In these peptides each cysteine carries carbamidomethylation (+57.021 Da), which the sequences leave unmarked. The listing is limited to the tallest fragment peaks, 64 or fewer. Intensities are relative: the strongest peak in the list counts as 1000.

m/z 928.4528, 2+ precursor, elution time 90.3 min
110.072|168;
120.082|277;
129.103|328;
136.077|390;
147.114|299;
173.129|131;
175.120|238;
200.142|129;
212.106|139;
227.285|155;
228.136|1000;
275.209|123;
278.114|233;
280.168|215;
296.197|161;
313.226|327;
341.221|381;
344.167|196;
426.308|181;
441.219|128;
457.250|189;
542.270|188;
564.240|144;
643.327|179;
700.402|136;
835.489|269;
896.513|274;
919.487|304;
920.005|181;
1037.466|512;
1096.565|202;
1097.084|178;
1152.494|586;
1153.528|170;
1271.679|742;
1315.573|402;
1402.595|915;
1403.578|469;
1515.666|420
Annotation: {"129.103": "y1-H2O", "136.077": "imm Y", "147.114": "y1", "200.142": "a3", "228.136": "b3", "313.226": "a4", "341.221": "b4", "441.219": "y3", "542.270": "y4", "1037.466": "y9", "1152.494": "y10", "1315.573": "y11", "1402.595": "y12", "1515.666": "y13"}
Best match: GGLLLSYDGSSYTTYMK, 0.99
Mods: none | Precursor error: +10.8 ppm | Bonds covered: 9 of 16 | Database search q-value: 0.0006 | From protein: Acetyl-CoA carboxylase 1 (ACACA, Q13085) | Organism: Homo sapiens | Observed mass: 1854.891 Da | Peptide ends: one end was not made by the enzyme

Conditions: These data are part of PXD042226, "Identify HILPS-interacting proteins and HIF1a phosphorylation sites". Species of origin: Homo sapiens. Sample conditions: material: RNA pull-down eluate; treatment: bait: biotinylated antisense HILPS RNA (control). The sample was digested using trypsin. Data were collected with HCD fragmentation on Q Exactive.